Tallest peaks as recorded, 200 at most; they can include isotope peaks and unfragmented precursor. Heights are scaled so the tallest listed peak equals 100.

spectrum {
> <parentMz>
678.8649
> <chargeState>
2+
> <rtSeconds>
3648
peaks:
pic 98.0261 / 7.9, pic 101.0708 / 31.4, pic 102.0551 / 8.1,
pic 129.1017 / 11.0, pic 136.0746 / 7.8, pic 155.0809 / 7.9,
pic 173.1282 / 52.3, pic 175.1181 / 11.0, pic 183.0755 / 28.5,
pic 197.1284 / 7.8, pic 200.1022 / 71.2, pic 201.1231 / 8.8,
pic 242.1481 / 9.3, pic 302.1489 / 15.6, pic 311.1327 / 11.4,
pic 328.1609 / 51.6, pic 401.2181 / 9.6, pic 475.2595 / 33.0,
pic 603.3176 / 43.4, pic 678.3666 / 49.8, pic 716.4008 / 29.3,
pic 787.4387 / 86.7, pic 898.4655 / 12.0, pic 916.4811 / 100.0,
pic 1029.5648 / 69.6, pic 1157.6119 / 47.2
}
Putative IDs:
1) AQQIQ[Deamidated]ALQSNVR: 99%
Mods: deamidation on Q5
Molecular formula: C56H97N19O20
Calculated monoisotopic mass: 1355.7157 Da
Intensity explained: 77%
Bonds covered: 8 of 11
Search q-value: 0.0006
Order taken from the database: A1-Q2, S9-V11
Ion assignments:
  101.07 immonium Q
  175.12 y(1)
  183.08 b(2)-NH3
  200.10 b(2)
  242.15 internal-QI
  311.13 b(3)-NH3
  328.16 b(3)
  475.26 y(4)
  603.32 y(5)
  716.40 y(6)
  787.44 y(7)
  898.47 y(8)-H2O
  916.48 y(8)
  1029.56 y(9)
  1157.61 y(10)

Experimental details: Digestion protease: trypsin. Recorded on Q Exactive Plus.